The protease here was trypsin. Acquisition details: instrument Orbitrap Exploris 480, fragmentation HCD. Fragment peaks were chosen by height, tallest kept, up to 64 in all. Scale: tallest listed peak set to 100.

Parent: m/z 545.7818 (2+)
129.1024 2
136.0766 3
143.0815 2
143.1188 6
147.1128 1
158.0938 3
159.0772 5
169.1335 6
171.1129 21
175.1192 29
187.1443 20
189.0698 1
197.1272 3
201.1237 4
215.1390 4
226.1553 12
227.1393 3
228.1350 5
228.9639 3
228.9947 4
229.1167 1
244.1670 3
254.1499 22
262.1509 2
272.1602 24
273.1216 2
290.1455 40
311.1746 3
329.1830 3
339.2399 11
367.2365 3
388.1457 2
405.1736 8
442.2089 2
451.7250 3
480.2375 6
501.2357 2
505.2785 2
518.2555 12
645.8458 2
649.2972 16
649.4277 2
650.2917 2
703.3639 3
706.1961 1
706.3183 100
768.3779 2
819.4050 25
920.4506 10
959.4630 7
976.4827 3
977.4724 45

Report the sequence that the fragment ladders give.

For the precursor at m/z 545.7818 in charge state 2+, the neutral mass is 1089.549 Da.

The y series is read from the C-terminus and starts from water plus a proton (19.018):
y1 175.1192: +156.1014 = R
y2 290.1455: +115.0263 = D
y3 405.1736: +115.0281 = D
y4 518.2555: +113.0819 = L/I
y5 649.2972: +131.0417 = M
y6 706.3183: +57.0211 = G
y7 819.4050: +113.0867 = L/I
y8 920.4506: +101.0456 = T
y9 977.4724: +57.0218 = G
Final y -> MH+: 113.08 = L/I

b series, reading in from the N-terminus, initial value a proton (1.007):
b2 171.1129: +170.1056 = possibly A + V, or G + L/I (order not shown)
b3 272.1602: +101.0473 = T

The matching sequence is IGTLGMIDDR, which has a calculated mass of 1089.549 Da. The steps do not tell L from I, so the letters chosen there are not shown by the ladders.

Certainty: 99%
Fragment ions:
a2 143.1188
y1-NH3 158.0938
int GT 159.0772
b2 171.1129
y1 175.1192
int TL-CO 187.1443
int GM 189.0698
int TL-H2O 197.1272
int ID-CO 201.1237
int TL 215.1390
int ID 229.1167
a3 244.1670
b3-H2O 254.1499
b3 272.1602
y2-NH3 273.1216
y2 290.1455
int GTLG 329.1830
b4-H2O 367.2365
y3-NH3 388.1457
y3 405.1736
y8-H2O++ 451.7250
y9-H2O++ 480.2375
y4-NH3 501.2357
y4 518.2555
y5 649.2972
y6 706.3183
y7 819.4050
y8 920.4506
y9-H2O 959.4630
y9 977.4724